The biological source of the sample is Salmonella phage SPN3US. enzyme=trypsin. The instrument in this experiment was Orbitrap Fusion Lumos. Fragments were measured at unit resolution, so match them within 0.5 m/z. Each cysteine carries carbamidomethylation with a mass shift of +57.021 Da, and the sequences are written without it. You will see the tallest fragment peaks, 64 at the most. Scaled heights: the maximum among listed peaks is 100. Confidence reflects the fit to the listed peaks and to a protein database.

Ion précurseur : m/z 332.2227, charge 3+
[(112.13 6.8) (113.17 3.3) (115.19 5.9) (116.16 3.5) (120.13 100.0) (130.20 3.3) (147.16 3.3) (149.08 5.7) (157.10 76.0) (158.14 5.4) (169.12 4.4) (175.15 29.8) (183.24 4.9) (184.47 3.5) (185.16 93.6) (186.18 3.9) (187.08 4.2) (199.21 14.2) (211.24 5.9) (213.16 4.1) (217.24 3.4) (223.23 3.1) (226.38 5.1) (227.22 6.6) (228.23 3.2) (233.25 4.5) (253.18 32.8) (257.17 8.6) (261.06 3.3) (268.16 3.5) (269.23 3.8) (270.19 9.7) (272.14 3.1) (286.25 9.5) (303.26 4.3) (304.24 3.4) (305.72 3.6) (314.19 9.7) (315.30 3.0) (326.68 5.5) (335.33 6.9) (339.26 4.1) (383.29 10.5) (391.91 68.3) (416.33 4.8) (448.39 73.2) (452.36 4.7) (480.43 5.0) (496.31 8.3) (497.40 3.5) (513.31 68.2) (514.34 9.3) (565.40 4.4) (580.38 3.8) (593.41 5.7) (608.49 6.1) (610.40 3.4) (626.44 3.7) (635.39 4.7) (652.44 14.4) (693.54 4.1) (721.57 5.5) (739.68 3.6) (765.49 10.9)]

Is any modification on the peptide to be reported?
No, none.

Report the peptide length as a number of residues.
A total of 8 residues.

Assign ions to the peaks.
m/z 157.10: y1-18
m/z 175.15: y1
m/z 185.16: a2
m/z 213.16: b2
m/z 257.17: y4^2+
m/z 286.25: y2-17
m/z 303.26: y2
m/z 335.33: y5^2+
m/z 391.91: y6^2+
m/z 416.33: y3
m/z 448.39: y7^2+
m/z 496.31: y4-17
m/z 497.40: y4-17 13C
m/z 513.31: y4
m/z 514.34: y4 13C
m/z 652.44: y5-17
m/z 765.49: y6-17

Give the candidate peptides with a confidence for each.
VLLRPLQR
Estimated confidence: 0.99
Other possibilities: none close

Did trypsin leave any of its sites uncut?
Zero.